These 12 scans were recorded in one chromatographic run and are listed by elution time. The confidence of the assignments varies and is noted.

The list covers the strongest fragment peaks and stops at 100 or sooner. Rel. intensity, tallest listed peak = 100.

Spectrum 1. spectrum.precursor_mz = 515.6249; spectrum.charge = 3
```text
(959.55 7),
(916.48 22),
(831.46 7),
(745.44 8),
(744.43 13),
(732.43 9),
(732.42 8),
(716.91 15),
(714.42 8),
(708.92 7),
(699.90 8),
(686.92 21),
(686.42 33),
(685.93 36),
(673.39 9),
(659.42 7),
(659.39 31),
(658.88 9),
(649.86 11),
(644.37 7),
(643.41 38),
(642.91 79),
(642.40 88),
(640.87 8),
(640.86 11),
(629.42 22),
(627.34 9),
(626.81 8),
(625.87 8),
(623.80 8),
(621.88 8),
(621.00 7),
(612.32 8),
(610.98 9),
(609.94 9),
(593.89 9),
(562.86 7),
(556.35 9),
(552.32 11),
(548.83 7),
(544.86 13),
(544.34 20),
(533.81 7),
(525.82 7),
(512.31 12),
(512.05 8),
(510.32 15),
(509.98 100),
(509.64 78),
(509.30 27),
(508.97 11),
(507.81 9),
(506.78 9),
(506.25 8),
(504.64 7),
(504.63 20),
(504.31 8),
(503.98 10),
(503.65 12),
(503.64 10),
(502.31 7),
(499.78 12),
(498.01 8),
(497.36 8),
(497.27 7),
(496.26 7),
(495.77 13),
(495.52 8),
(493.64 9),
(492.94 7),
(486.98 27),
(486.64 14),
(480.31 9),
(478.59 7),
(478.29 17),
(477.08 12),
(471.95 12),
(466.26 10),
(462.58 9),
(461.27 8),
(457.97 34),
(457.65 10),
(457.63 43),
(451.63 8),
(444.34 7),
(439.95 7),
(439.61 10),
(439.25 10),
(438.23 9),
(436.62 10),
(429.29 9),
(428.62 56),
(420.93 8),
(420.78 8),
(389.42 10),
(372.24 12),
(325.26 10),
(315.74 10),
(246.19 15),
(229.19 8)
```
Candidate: SSSPVKKSDGKSKPL (high)
Ions assigned: y2 (229.19), y12+++ (428.62), y4 (444.34), y13+++ (457.63), y9++ (480.31), prec-H2O+++ (509.98), y10++ (544.34), y11++ (593.89), y6 (629.42), y12++ (642.40), b13++ (658.88), y13++ (685.93), b7 (714.42), y7 (744.43), y8 (831.46), b9 (916.48), y9 (959.55)

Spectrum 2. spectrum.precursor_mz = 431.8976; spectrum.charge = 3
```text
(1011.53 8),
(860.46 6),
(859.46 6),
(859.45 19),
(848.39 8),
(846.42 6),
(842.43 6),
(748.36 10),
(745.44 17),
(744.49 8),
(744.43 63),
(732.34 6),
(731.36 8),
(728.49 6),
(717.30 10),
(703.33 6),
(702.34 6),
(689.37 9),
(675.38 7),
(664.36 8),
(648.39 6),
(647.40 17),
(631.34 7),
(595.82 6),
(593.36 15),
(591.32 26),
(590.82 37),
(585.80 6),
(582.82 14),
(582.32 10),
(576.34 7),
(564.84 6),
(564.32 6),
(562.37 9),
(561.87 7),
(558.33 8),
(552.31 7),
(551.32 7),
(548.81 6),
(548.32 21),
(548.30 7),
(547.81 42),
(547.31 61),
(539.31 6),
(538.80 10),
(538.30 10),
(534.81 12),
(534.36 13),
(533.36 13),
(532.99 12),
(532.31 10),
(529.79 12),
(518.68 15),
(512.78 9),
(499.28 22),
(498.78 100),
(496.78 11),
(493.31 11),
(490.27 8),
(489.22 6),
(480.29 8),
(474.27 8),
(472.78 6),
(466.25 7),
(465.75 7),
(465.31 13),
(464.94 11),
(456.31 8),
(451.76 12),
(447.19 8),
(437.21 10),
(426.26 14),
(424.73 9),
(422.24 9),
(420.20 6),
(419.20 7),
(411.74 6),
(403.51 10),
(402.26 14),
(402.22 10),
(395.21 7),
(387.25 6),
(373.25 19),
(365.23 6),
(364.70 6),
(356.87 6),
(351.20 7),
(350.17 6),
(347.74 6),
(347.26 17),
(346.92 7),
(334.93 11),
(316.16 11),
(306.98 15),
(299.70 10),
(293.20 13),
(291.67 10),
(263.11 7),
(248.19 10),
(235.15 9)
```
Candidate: LSPHDPNSVVTK (high)
Ions assigned: y2 (248.19), y3 (347.26), b8++ (424.73), prec-H2O+++ (426.26), b9-H2O++ (465.31), b9++ (474.27), y9++ (498.78), b5-H2O (532.31), y5 (533.36), y10++ (547.31), y11++ (590.82), y6 or b6 (647.40), y7 (744.43), b8 (848.39), y8 (859.45)

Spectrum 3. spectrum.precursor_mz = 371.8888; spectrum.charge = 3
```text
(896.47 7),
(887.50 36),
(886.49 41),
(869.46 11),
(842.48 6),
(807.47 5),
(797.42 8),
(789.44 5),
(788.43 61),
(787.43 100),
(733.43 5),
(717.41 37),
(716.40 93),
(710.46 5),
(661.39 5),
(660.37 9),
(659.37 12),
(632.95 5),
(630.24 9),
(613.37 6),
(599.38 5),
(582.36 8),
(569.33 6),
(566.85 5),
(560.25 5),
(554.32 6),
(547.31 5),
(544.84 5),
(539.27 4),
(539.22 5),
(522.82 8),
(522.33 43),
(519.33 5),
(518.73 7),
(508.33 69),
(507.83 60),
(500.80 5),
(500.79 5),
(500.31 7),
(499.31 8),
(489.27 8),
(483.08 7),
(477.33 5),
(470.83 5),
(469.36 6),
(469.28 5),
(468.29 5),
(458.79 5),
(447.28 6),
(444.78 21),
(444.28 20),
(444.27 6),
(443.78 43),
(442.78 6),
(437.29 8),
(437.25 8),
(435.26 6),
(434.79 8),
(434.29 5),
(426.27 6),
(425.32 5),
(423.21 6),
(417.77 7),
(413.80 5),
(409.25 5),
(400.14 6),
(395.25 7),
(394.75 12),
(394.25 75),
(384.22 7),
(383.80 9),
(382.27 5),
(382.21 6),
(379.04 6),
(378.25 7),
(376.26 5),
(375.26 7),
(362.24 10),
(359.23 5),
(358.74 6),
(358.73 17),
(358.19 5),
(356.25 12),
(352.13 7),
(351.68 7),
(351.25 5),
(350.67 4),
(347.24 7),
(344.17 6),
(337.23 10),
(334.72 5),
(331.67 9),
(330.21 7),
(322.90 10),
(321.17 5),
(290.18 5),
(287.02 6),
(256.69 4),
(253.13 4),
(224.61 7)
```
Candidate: VKVAGHLRSF (high)
Ions assigned: y2 (253.13), y6++ (358.73), y7++ (394.25), y3 (409.25), y8++ (443.78), y9++ (507.83), y4 (522.33), y5 (659.37), y6 (716.40), y6 isotope (717.41), y7 (787.43), y7 isotope (788.43), y8-NH3 (869.46), y8 (886.49)

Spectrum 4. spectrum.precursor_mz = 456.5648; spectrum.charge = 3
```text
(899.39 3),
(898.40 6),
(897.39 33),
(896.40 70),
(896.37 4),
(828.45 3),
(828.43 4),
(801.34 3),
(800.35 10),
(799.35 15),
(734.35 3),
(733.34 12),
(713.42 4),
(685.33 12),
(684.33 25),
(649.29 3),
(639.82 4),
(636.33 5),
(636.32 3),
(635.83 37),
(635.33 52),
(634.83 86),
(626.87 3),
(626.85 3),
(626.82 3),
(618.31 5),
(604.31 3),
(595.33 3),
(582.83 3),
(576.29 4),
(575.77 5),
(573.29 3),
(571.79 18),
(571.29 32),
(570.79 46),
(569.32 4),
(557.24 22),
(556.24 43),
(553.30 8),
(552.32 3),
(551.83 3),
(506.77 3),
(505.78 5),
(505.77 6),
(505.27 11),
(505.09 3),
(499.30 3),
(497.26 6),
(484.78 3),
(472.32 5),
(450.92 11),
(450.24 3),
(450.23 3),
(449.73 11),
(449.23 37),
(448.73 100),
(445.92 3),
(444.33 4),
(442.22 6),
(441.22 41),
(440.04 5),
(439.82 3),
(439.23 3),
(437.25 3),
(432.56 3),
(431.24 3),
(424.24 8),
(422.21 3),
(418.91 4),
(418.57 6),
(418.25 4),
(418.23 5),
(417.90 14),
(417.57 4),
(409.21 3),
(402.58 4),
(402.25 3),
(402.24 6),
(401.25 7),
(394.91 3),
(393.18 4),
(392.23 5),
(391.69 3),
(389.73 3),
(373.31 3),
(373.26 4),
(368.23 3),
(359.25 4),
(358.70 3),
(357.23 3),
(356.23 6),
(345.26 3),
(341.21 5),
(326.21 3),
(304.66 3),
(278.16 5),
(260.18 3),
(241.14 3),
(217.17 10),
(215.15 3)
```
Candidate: VKMLPDKDCRY (high)
Ions assigned: b3 (359.25), y10-H2O+++ or y10-NH3+++ (417.90), y3 (441.22), y3 isotope (442.22), y7++ (448.73), prec-H2O+++ (450.92), b4 (472.32), y8++ (505.27), y4 (556.24), b5 (569.32), y9++ (570.79), y10++ (634.83), y5 (684.33), y5 isotope (685.33), y6 (799.35), y7 (896.40), y7 isotope (897.39)

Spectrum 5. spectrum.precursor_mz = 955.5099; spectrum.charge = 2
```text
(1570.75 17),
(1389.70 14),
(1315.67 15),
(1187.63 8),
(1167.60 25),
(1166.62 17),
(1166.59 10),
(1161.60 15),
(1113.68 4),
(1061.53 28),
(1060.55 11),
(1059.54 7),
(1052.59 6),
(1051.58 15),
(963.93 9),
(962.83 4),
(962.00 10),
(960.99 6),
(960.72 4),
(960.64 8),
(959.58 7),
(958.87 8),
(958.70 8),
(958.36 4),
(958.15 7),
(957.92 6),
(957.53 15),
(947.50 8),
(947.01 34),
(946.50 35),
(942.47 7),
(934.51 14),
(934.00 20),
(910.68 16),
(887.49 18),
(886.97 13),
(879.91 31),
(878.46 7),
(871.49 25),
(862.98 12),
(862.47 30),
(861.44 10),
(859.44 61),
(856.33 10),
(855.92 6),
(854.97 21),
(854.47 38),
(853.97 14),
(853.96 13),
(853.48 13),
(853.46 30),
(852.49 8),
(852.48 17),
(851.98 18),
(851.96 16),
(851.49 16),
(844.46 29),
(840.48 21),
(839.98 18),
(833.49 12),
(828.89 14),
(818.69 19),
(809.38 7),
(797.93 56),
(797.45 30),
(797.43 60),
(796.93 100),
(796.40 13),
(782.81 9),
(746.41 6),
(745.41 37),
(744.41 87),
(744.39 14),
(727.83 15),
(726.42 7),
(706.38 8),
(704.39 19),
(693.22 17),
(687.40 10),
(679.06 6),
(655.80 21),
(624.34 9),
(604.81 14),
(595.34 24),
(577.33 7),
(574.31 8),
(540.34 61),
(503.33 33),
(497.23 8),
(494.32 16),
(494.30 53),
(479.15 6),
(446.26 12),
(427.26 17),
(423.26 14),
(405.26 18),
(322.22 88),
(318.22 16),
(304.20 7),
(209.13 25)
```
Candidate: HAITATQKTVDGPSGKLW (high)
Ions assigned: b2 (209.13), b3-H2O (304.20), y2 (318.22), b3 (322.22), b4-H2O (405.26), b4 (423.26), y3 (446.26), b5 (494.30), y4 (503.33), b6-H2O (577.33), b6 (595.34), y6 (687.40), b14++ (704.39), b7-NH3 (706.38), y7-H2O (726.42), y7 (744.41), y7 isotope (745.41), b16++ (796.93), b8-H2O (833.49), b8 (851.49), b17++ (853.46), y8 (859.44), y17++ (886.97), b9-H2O (934.51), prec-H2O++ (946.50), b10 (1051.58), b10 isotope (1052.59), y10 (1059.54), b11 (1166.62), y11 (1187.63), y12 (1315.67), b14-H2O (1389.70)

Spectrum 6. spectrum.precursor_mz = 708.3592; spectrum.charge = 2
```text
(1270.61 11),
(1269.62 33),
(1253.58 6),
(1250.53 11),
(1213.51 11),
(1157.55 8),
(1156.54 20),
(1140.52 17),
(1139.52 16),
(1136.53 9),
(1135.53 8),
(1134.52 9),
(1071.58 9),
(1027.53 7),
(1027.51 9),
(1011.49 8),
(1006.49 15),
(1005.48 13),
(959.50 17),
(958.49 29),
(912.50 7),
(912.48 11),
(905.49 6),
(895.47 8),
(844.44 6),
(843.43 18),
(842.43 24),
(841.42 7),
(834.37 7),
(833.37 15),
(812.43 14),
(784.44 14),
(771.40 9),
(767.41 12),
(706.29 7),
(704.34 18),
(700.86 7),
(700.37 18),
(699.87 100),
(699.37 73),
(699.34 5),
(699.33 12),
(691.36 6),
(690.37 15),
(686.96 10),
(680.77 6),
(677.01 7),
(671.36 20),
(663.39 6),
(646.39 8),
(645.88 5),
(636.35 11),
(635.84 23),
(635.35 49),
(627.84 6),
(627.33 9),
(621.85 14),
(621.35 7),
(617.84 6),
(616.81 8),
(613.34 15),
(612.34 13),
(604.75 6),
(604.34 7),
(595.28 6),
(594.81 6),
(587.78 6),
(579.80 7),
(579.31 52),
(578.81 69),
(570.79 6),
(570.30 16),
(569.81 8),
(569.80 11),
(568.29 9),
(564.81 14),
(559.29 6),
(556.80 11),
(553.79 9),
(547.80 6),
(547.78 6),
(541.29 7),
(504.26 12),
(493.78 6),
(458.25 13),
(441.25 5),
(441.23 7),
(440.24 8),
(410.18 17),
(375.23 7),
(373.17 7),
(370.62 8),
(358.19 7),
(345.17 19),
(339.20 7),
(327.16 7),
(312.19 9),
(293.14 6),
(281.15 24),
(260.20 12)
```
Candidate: QDTIGRLQDEIQ (high)
Ions assigned: y2 (260.20), b3-H2O (327.16), b3 (345.17), b4-H2O (440.24), b4 (458.25), y4 (504.26), b10++ (578.81), b11++ or y11-H2O++ (635.35), b6 (671.36), prec-H2O++ (699.37), b7-NH3 (767.41), b7 (784.44), b8-NH3 (895.47), b8 (912.48), y8 (958.49), y8 isotope (959.50), b9 (1027.51), y9 (1071.58), b10-NH3 (1139.52), b10 (1156.54), b10 isotope (1157.55), b11 (1269.62)

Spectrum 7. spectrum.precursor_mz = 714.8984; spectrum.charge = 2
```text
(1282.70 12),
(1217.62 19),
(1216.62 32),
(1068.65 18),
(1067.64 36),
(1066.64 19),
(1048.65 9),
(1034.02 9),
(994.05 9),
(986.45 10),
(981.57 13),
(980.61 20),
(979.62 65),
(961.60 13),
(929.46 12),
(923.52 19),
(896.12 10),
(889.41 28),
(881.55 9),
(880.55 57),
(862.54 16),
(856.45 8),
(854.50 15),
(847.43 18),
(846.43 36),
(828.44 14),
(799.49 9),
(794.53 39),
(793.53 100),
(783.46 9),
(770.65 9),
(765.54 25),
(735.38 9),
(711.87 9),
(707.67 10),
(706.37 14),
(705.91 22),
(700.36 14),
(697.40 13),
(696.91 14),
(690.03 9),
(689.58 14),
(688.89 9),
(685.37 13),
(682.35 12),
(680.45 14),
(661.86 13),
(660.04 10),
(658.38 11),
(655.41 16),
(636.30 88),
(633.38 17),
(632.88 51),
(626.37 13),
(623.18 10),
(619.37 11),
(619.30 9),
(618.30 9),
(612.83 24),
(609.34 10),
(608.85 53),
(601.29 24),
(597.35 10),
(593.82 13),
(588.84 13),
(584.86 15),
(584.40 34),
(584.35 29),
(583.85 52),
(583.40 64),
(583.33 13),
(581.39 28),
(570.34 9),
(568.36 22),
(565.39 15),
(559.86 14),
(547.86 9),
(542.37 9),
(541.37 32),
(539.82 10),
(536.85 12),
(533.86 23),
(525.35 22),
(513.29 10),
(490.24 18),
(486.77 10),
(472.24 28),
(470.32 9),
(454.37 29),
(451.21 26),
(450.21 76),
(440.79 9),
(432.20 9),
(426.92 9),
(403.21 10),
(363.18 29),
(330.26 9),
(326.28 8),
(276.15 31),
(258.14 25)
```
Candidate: IVLKEPISVSSEQ (high)
Ions assigned: y2-H2O (258.14), y2 (276.15), b3 (326.28), y3 (363.18), y4-H2O (432.20), y4 (450.21), y4 isotope (451.21), b4 (454.37), b5-H2O (565.39), b5 (583.40), y11++ (608.85), y6-H2O (618.30), y6 (636.30), y12++ (658.38), b6 (680.45), prec-H2O++ (705.91), b7 (793.53), b7 isotope (794.53), y8-H2O (828.44), y8 (846.43), y8 isotope (847.43), b8-H2O (862.54), b8 (880.55), b8 isotope (881.55), b9-H2O (961.60), b9 (979.62), b9 isotope (980.61), b10-H2O (1048.65), b10 (1066.64), y11 (1216.62), y11 isotope (1217.62), b12 (1282.70)

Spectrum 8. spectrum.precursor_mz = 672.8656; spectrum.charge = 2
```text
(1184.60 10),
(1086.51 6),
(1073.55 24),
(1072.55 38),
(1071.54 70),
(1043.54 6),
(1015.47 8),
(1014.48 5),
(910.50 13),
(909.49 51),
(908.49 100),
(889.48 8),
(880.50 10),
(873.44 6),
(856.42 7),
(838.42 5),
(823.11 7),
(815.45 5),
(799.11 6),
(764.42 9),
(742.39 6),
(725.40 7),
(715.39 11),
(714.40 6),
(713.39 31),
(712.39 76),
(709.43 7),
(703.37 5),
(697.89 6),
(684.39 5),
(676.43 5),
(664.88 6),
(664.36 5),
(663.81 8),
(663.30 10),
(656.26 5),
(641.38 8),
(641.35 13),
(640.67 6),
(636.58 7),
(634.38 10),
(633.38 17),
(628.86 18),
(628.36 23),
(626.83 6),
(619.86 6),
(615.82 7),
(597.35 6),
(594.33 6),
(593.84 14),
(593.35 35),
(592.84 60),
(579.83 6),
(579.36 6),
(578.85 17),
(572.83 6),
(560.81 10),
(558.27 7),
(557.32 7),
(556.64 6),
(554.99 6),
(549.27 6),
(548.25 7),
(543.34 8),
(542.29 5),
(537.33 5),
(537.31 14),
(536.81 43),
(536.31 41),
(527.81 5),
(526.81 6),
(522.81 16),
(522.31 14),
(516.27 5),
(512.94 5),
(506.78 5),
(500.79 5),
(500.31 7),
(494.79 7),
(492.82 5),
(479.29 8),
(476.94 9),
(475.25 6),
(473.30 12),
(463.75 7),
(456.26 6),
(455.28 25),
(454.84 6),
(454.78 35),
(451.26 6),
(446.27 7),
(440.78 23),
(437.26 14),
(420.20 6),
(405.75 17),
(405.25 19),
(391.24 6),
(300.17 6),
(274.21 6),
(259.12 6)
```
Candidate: AERVGAGAPVYLAA (high)
Ions assigned: y3 (274.21), b9++ (405.25), y4 (437.26), b10++ (454.78), y5 (536.31), b12++ (592.84), b13++ or y13-H2O++ (628.36), y6 (633.38), b7 (641.35), prec-H2O++ (663.81), a8 (684.39), b8 (712.39), b8 isotope (713.39), a10 (880.50), y10 (889.48), b10 (908.49), b10 isotope (909.49), a11 (1043.54), b11 (1071.54), b11 isotope (1072.55), b12 (1184.60)

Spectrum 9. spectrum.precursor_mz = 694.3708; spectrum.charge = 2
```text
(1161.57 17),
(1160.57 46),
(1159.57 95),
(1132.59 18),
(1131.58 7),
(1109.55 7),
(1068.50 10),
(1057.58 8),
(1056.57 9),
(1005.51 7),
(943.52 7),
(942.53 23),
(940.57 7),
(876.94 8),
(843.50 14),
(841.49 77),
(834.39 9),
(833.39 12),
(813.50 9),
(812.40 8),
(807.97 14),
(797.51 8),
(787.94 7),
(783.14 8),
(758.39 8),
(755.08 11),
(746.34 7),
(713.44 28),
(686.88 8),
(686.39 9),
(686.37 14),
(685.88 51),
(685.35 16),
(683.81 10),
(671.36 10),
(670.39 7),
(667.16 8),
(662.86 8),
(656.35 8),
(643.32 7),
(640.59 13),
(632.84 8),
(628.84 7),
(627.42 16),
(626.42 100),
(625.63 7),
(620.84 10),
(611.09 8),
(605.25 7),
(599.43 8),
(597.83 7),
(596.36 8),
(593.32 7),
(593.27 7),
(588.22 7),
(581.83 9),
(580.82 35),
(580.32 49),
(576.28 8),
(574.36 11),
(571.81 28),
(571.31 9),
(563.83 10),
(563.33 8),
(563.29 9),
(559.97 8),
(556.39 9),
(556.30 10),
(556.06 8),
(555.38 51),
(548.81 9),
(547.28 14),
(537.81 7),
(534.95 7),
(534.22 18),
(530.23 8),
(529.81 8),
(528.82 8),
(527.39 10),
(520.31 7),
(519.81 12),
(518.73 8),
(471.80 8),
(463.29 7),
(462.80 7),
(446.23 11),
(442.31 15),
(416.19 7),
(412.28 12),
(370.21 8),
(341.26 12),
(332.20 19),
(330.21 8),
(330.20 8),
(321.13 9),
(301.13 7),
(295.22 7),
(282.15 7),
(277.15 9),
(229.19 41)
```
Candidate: RAITIASQTNCPL (high)
Ions assigned: y2 (229.19), y3 (332.20), b3 (341.26), b4 (442.31), y4 (446.23), a5 (527.39), y5-NH3 (530.23), y5 (547.28), b5 (555.38), b11++ (580.32), b6 (626.42), b6 isotope (627.42), prec-H2O++ (685.35), b7 (713.44), a8 (813.50), y8 (833.39), b8 (841.49), b9 (942.53), b9 isotope (943.52), b10 (1056.57), a11 (1131.58), b11 (1159.57), y11 (1160.57), y11 isotope (1161.57)

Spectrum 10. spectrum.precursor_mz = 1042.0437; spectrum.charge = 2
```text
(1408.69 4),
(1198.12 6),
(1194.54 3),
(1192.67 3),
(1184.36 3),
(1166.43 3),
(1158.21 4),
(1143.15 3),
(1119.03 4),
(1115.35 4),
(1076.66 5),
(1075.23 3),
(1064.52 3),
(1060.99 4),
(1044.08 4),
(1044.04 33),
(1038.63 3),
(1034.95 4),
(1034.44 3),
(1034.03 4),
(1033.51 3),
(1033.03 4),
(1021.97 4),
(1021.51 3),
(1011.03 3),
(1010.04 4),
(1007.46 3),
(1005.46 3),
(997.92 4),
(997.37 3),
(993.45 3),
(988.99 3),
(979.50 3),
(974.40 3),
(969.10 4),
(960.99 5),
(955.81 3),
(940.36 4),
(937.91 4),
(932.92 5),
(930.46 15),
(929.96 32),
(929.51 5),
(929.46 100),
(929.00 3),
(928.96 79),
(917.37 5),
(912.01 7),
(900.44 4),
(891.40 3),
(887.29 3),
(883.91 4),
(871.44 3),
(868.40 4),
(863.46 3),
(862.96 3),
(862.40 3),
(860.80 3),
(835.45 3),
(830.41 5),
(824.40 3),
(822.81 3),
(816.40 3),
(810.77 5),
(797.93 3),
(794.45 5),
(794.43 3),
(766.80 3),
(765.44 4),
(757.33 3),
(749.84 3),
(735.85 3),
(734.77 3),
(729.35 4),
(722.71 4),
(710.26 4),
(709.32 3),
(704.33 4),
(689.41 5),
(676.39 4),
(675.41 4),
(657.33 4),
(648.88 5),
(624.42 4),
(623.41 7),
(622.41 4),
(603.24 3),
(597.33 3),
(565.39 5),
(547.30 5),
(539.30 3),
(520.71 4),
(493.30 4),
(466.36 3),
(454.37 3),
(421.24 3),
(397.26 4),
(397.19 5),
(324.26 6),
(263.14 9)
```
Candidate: IIPLQGPGLTTTESRQQPM[+15.9949] (low); IIPLQGPGLTTTESRQQP[+15.9949]M (very low)
The site of the modification is ambiguous.
Ions assigned for the first candidate: y2 (263.14), b3 (324.26), b5 (565.39), b6 (622.41), y5-H2O (657.33), y5 (675.41), y7 (891.40), y17++ (928.96), b12 (1192.67), y10 (1194.54), b14 (1408.69)

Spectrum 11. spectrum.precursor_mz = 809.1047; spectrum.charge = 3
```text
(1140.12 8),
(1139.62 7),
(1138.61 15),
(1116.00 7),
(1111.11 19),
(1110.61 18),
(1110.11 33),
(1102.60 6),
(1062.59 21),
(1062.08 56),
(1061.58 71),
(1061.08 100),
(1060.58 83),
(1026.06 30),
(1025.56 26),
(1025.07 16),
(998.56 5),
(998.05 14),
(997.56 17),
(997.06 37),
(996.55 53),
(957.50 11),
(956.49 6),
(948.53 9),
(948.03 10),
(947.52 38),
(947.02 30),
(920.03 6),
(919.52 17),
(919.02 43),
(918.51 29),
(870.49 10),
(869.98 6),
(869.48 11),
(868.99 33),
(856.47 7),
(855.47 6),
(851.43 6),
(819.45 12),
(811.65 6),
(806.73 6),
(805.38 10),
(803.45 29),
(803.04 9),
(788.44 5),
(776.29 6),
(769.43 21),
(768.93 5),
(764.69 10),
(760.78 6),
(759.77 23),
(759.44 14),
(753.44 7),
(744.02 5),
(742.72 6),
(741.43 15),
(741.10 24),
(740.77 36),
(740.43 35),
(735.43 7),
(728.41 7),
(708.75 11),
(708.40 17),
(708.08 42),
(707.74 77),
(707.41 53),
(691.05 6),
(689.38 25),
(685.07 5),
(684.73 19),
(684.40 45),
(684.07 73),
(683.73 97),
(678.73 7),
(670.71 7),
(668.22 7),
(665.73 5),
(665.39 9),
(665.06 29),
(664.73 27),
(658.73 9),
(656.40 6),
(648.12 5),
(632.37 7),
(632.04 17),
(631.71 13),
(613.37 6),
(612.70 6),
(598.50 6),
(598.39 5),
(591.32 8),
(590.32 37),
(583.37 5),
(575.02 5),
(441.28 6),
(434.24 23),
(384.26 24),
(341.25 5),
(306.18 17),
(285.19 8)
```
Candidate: NLLKEEQTPQNKITVVGVGAVGM (high)
Ions assigned: y3 (306.18), b3 (341.25), y5 (434.24), y7 (590.32), b5 (598.50), b19+++ (683.73), y8 (689.38), b20+++ (707.74), y15++ (735.43), b21+++ (740.77), b22+++ or b13-H2O++ (759.77), b13++ (768.93), y9 (788.44), prec-H2O+++ (803.45), b14++ (819.45), b7 (855.47), b15++ (868.99), b16++ (918.51), b17++ (947.52), b8 (956.49), b18++ (996.55), b19++ (1025.07), b20++ (1061.08), b21++ (1110.11), b22++ (1138.61)

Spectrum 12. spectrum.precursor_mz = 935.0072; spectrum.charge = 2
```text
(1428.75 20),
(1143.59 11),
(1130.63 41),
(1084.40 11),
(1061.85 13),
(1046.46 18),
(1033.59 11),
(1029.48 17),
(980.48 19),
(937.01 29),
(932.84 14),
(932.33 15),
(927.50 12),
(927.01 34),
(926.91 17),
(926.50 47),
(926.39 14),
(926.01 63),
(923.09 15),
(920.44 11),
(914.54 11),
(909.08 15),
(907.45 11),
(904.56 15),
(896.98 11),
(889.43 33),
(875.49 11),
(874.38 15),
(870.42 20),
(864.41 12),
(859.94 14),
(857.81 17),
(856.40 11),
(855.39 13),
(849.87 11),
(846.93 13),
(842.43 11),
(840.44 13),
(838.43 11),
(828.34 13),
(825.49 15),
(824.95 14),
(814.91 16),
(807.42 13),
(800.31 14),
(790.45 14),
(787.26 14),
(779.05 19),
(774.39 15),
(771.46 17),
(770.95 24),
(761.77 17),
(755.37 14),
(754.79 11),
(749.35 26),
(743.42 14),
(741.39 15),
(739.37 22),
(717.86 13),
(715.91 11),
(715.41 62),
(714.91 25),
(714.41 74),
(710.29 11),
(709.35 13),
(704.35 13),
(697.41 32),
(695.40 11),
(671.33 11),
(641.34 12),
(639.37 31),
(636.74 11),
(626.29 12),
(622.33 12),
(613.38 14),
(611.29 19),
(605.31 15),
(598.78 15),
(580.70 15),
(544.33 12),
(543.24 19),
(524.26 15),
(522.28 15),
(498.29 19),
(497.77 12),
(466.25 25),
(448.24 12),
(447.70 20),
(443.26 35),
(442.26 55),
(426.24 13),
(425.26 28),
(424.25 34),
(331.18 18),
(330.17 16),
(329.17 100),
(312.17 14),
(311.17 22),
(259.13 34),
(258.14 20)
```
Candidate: QEALPEAPAPLLPHITAT (high)
Ions assigned: b2 (258.14), b3-H2O (311.17), b3 (329.17), b4-H2O (424.25), b4 (442.26), b5-NH3 (522.28), y5-H2O (524.26), y6 (639.37), y14++ (714.41), b7 (739.37), y15++ (770.95), b9-H2O (889.43), b9 (907.45), prec-H2O++ (926.01), y10 (1033.59), y11 (1130.63)

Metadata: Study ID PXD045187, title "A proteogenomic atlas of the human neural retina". The biological material was derived from Homo sapiens. Recorded for this sample: material: neural retina; clinical group: healthy (no visual impairment). enzyme=chymotrypsin. Spectrometer: timsTOF Pro 2. Fragment tolerance: 0.5 m/z.